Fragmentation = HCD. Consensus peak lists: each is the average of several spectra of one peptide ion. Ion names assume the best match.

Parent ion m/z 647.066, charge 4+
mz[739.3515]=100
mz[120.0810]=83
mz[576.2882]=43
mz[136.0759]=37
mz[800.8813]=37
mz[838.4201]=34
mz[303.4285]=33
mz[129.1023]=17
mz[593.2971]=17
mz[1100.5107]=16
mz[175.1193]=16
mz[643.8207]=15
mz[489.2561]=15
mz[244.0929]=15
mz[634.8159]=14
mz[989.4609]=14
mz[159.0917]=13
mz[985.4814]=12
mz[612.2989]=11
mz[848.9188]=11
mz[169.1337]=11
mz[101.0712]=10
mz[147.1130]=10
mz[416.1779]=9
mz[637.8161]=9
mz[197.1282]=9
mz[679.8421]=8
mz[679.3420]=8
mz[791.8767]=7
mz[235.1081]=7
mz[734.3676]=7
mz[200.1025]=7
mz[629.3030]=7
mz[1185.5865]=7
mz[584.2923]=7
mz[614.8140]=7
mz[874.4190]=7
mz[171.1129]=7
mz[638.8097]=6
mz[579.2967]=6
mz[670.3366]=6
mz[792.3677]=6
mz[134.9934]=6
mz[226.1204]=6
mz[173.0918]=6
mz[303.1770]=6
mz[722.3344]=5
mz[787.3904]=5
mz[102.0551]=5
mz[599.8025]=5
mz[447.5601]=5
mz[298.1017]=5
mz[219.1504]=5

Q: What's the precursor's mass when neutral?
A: By the relation M = (m/z − 1.00728) × 4, M is 2584.235 Da.

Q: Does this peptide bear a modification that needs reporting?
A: No modification to report.

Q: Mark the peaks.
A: y1 +R at 175.1193 | y2 +Q at 303.1770 | y3 +W at 489.2561 | y4 +S at 576.2882 | y5 +Y at 739.3515 | y6 +V at 838.4201 | y7 +F at 985.4814 | y8 +D at 1100.5107 | b9 at 989.4609 | b11 +PV at 1185.5865 | b11(2+) at 593.2971 | b12(2+) +T at 643.8207 | b13(2+) +A at 679.3420 | b15(2+) +QD at 800.8813 | b16(2+) +F at 874.4190 | b2-H2O at 226.1204 | b11-H2O(2+) at 584.2923 | b12-H2O(2+) at 634.8159 | b13-H2O(2+) at 670.3366 | b14-H2O(2+) at 734.3676 | b15-H2O(2+) at 791.8767 | b15-NH3(2+) at 792.3677 | int PV-CO at 169.1337 | int TA at 173.0918 | int PV at 197.1282 | int AQ at 200.1025 | int QD at 244.0929 | int TAQD at 416.1779 | int PVTAQD at 612.2989 | imm. Q at 101.0712 | imm. F at 120.0810 | imm. Y at 136.0759 | imm. W at 159.0917 | b13(2+) iso1 at 679.8421

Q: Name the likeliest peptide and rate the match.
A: KDAKWSDGTPVTAQDFVYSWQR (99%)